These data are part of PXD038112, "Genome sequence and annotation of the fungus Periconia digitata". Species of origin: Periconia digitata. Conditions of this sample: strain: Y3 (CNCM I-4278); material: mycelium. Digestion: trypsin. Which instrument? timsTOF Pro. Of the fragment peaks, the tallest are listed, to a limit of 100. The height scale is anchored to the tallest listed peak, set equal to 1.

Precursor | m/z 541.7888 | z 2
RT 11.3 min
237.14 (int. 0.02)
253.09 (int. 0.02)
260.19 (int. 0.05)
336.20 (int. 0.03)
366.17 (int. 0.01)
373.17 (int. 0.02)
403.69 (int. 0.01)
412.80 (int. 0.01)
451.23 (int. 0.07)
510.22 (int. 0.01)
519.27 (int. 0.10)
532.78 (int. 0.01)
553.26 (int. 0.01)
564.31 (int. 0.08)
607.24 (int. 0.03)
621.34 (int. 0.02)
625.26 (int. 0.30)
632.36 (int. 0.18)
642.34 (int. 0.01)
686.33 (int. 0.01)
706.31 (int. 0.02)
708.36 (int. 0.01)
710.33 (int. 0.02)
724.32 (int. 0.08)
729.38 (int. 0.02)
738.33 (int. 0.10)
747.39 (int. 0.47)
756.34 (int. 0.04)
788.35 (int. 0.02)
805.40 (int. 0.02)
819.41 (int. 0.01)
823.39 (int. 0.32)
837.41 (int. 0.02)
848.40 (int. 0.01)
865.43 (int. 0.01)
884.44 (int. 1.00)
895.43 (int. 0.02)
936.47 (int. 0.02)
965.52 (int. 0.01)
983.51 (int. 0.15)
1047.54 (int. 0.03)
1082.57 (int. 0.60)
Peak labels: y2 at 260.19 | b3 at 336.20 | internal DIGS at 373.17 | b4 at 451.23 | y5 at 519.27 | prec-18^2+ at 532.78 | b5 at 564.31 | b6 at 621.34 | y6 at 632.36 | b7 at 708.36 | y7-18 at 729.38 | y7 at 747.39 | b8 at 823.39 | y8 at 884.44 | b9 at 936.47 | y9 at 983.51 | prec at 1082.57
Likeliest peptide: VVHDIGSDIK, probability 99%
Precursor error: -12.7 ppm; Bonds covered: 9 of 9; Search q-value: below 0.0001; From protein: Phospholipase (PDIGIT_LOCUS5390, A0A9W4UDL1); Species: Periconia digitata; Neutral mass: 1081.563 Da; Order not shown by the fragments: none